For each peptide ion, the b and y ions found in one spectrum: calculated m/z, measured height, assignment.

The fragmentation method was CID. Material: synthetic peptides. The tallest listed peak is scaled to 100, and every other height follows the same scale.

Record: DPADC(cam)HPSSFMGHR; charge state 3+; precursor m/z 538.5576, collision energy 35
175.119 [1] = y1
185.103 [7] = y3++
213.087 [5] = b2
250.624 [1] = y4++
284.124 [7] = b3
312.178 [1] = y2
324.158 [1] = y5++
367.674 [1] = y6++
369.199 [7] = y3
397.150 [1] = b7++
399.151 [8] = b4
411.190 [1] = y7++
440.666 [3] = b8++
459.716 [25] = y8++
484.182 [3] = b9++
500.240 [100] = y4
528.246 [3] = y9++
557.717 [3] = b10++
559.182 [2] = b5
608.261 [30] = y10++
623.237 [3] = b11++
647.308 [2] = y5
651.748 [1] = b12++
665.774 [47] = y11++
696.241 [9] = b6
701.293 [71] = y12++
720.277 [2] = b13++
734.340 [4] = y6
749.819 [2] = y13++
793.293 [1] = b7
821.372 [1] = y7
880.325 [1] = b8
918.425 [3] = y8
967.357 [1] = b9
1114.426 [1] = b10
1302.488 [1] = b12

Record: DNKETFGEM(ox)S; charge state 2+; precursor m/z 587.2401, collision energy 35
230.077 [7] = b2
253.085 [38] = y2
358.172 [12] = b3
368.169 [1] = b6++
382.128 [8] = y3
439.149 [61] = y4
461.201 [4] = b8++
487.215 [26] = b4
529.727 [9] = y9++
534.719 [90] = b9++
586.218 [1] = y5
588.262 [1] = b5
687.265 [34] = y6
735.331 [100] = b6
792.352 [11] = b7
816.308 [32] = y7
921.395 [51] = b8
944.403 [21] = y8
1068.430 [3] = b9

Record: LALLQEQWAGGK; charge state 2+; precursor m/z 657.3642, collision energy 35
185.128 [1] = b2
204.134 [3] = y2
261.156 [20] = y3
298.213 [31] = b3
323.669 [1] = y6++
332.193 [16] = y4
388.190 [1] = y7++
411.297 [15] = b4
452.220 [8] = y8++
508.762 [15] = y9++
518.272 [29] = y5
539.355 [15] = b5
565.304 [71] = y10++
600.822 [10] = y11++
646.331 [27] = y6
668.398 [6] = b6
775.373 [69] = y7
796.456 [12] = b7
903.432 [100] = y8
982.536 [11] = b8
1016.516 [48] = y9
1053.573 [20] = b9
1110.594 [7] = b10
1129.600 [15] = y10
1167.616 [3] = b11
1200.637 [2] = y11

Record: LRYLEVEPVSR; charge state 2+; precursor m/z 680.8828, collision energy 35
262.151 [3] = y2
270.192 [9] = b2
294.161 [1] = y5++
338.195 [1] = b5++
361.219 [1] = y3
408.217 [1] = y7++
433.256 [4] = b3
452.250 [1] = b7++
458.272 [100] = y4
464.759 [1] = y8++
500.777 [3] = b8++
546.290 [13] = y9++
546.340 [13] = b4
550.311 [1] = b9++
587.315 [15] = y5
593.827 [1] = b10++
624.341 [4] = y10++
675.382 [14] = b5
686.383 [13] = y6
774.451 [14] = b6
815.426 [22] = y7
903.493 [89] = b7
928.510 [18] = y8
1000.546 [1] = b8
1091.573 [41] = y9
1099.615 [11] = b9
1186.647 [9] = b10

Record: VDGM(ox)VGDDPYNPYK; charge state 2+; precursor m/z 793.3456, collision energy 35
272.124 [2] = b3
310.176 [3] = y2
407.229 [43] = y3
419.159 [16] = b4
506.225 [1] = y8++
518.228 [12] = b5
521.272 [12] = y4
575.249 [2] = b6
584.269 [1] = y10++
657.787 [5] = y11++
684.335 [2] = y5
686.298 [17] = y12++
690.276 [12] = b7
743.811 [6] = y13++
781.388 [55] = y6
805.303 [13] = b8
896.415 [28] = y7
902.356 [1] = b9
1011.442 [15] = y8
1065.419 [10] = b10
1068.463 [100] = y9
1167.532 [34] = y10
1179.462 [45] = b11
1276.515 [1] = b12
1314.567 [1] = y11
1371.589 [2] = y12
1439.578 [4] = b13
1486.615 [1] = y13

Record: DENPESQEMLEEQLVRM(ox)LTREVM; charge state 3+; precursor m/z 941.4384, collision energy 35
318.163 [1] = y5++
359.120 [3] = b3
378.169 [1] = y3
448.222 [1] = y7++
456.173 [1] = b4
526.273 [1] = y8++
534.270 [1] = y4
575.807 [1] = y9++
585.215 [1] = b5
632.349 [1] = y10++
635.318 [1] = y5
672.247 [1] = b6
696.379 [2] = y11++
748.402 [1] = y6
760.900 [3] = y12++
800.306 [2] = b7
825.421 [5] = y13++
881.963 [2] = y14++
895.438 [1] = y7
929.348 [5] = b8
947.483 [2] = y15++
964.439 [1] = b16++
1012.005 [10] = y16++
1051.539 [1] = y8
1060.389 [1] = b9
1076.034 [7] = y17++
1094.498 [1] = b18++
1119.550 [17] = y18++
1150.607 [1] = y9
1173.473 [1] = b10
1184.071 [6] = y19++
1223.073 [1] = b20++
1232.598 [100] = y20++
1263.691 [1] = y10
1287.594 [1] = b21++
1289.619 [15] = y21++
1302.515 [1] = b11
1337.128 [2] = b22++
1391.750 [1] = y11
1431.558 [1] = b12
1520.792 [1] = y12
1559.617 [1] = b13
1649.835 [1] = y13
1672.701 [1] = b14
1771.769 [1] = b15